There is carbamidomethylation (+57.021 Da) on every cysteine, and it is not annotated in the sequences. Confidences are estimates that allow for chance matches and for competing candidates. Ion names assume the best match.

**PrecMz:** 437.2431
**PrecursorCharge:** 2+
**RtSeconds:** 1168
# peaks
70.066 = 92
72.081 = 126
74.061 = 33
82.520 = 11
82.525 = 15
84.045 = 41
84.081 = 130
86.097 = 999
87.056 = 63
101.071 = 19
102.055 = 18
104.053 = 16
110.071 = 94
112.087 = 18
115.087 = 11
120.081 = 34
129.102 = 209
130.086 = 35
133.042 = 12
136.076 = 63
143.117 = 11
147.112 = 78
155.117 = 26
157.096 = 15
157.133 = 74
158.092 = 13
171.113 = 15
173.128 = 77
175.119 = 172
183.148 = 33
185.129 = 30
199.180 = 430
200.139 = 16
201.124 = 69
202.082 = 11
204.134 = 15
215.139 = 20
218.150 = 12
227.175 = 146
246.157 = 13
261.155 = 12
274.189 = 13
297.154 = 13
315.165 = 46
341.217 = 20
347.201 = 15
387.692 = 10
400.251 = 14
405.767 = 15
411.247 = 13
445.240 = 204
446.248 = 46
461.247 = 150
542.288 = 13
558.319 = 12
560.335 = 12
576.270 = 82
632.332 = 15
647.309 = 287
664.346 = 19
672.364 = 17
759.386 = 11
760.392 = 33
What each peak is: 175.119: y1, 246.157: y2, 461.247: y4, 576.270: y5, 647.309: y6, 760.392: y7, 227.175: b2, 158.092: y1-NH3, 199.180: a2, 157.133: LA-CO internal, 185.129: LA internal, 84.045: Q-NH3 immonium, 86.097: L/I immonium, 101.071: Q immonium, 112.087: R-NH3 immonium
Proposed sequence: LLADSQAR
Estimated probability: 0.99
PTMs: none
Molecular formula: C36H64N12O13
Monoisotopic mass: 872.4716 Da
Mass error: +0.1 ppm
Intensity explained: 57%
Bond coverage: 6 of 7
Observed mass: 872.472 Da
Residues whose order the peaks leave open: S5-Q6

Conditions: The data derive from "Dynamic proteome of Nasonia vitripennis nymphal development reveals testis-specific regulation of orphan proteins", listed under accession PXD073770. The sample was taken from Nasonia vitripennis. Proteolysis: trypsin. Tandem mass spectra were obtained on Q Exactive HF.